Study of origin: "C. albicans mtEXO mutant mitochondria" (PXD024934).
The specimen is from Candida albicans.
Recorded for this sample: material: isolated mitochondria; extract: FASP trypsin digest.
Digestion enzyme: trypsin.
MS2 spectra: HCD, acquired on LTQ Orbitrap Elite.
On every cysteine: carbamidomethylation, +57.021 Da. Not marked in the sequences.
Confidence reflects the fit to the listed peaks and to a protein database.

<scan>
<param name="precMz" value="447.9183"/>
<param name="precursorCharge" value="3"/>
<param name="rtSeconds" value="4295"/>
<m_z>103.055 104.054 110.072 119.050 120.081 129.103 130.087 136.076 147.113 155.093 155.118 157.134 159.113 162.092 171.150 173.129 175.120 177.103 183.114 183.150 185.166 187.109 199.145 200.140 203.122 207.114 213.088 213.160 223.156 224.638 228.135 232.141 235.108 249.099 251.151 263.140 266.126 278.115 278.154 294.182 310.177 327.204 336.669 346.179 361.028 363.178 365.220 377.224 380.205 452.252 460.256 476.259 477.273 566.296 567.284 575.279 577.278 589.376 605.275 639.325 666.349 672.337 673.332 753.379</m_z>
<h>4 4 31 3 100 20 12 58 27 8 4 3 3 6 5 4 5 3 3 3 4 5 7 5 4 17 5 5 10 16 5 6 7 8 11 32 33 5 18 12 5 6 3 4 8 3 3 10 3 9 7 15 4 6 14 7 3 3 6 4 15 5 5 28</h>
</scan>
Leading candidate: HQPIYNIVVMK, near certain, 99%
Molecular formula: C62H100N16O15S
Calculated mass: 1340.7275 Da
Intensity explained: 36%
Bonds covered: 8 of 10
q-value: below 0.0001
Observed mass: 1340.733 Da
Order taken from the database: H1-Q2, I7-V8
Fragment ions:
147.113 y1
278.154 y2
377.224 y3
589.376 y5
266.126 b2
363.178 b3
476.259 b4
639.325 b5
129.103 y1-H2O
130.087 y1-NH3
249.099 b2-NH3
327.204 int NIV
104.054 immonium M
110.072 immonium H
136.076 immonium Y